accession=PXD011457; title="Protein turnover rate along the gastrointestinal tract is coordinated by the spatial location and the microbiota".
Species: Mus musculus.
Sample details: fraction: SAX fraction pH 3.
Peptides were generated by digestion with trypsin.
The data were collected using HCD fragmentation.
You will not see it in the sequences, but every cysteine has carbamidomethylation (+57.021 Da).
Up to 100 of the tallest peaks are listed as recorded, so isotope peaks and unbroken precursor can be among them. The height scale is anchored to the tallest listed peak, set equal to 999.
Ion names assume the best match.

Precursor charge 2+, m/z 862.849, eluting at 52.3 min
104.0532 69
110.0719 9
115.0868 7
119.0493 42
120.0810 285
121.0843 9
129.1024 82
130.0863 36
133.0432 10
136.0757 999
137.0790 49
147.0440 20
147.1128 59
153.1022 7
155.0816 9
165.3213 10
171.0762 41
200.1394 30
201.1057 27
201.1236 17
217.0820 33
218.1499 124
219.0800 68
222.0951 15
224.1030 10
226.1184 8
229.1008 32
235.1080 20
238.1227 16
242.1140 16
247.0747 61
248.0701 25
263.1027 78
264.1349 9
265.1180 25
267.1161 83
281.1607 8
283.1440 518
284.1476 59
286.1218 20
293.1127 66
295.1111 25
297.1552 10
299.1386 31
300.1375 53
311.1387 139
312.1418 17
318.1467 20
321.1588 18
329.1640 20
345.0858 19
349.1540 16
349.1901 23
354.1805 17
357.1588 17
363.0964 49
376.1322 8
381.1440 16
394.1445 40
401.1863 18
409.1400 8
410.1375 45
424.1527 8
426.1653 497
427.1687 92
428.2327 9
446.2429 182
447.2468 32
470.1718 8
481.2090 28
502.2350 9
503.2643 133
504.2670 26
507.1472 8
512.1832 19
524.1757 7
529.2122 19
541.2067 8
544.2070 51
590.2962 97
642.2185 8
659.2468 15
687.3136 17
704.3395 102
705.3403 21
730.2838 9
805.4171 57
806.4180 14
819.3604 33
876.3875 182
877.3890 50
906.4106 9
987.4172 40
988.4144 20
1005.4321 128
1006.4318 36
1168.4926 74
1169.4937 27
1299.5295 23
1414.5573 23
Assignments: 104.05 (immonium M), 120.08 (immonium F), 121.08 (immonium F isotope), 129.10 (y1-H2O+), 130.09 (y1-NH3+), 136.08 (immonium Y), 137.08 (immonium Y isotope), 147.11 (y1+), 155.08 (int. GP), 200.14 (y2-H2O+), 201.11 (int. PM-CO), 201.12 (y2-NH3+), 218.15 (y2+), 219.08 (int. DM-CO), 224.10 (int. SGP-H2O), 229.10 (int. PM), 235.11 (int. FD-CO), 242.11 (int. SGP), 247.07 (int. DM), 263.10 (int. FD), 265.12 (int. YE-CO), 267.12 (int. MY-CO), 283.14 (a2+), 284.15 (a2+ isotope), 286.12 (int. GPM), 293.11 (int. YE), 295.11 (int. MY), 300.14 (int. PMA), 311.14 (b2+), 312.14 (b2+ isotope), 349.19 (y3+), 357.16 (int. GPMA), 394.14 (int. FDM), 410.14 (int. DMY), 424.15 (int. MYE), 426.17 (b3+), 427.17 (b3+ isotope), 428.23 (y4-H2O+), 446.24 (y4+), 447.25 (y4+ isotope), 503.26 (y5+), 504.27 (y5+ isotope), 590.30 (y6+), 687.31 (y7-NH3+), 704.34 (y7+), 705.34 (y7+ isotope), 819.36 (y8+), 876.39 (y9+), 877.39 (y9+ isotope), 987.42 (y10-H2O+), 988.41 (y10-H2O+ isotope), 1005.43 (y10+), 1006.43 (y10+ isotope), 1168.49 (y11+), 1169.49 (y11+ isotope), 1299.53 (y12+), 1414.56 (y13+)
Proposed sequence: YFDMYEGDNSGPMAK
Probability correct: 99%
Also possible: none close
Modified residues: none; Formula: C75H105N17O26S2; Calculated monoisotopic mass: 1723.6858 Da; Cleavages seen: 13 of 14; Protein: Protein FAM3B (Fam3b, Q9D309); Location: 126-140; Protein's organism: Mus musculus; Precursor neutral mass: 1723.683 Da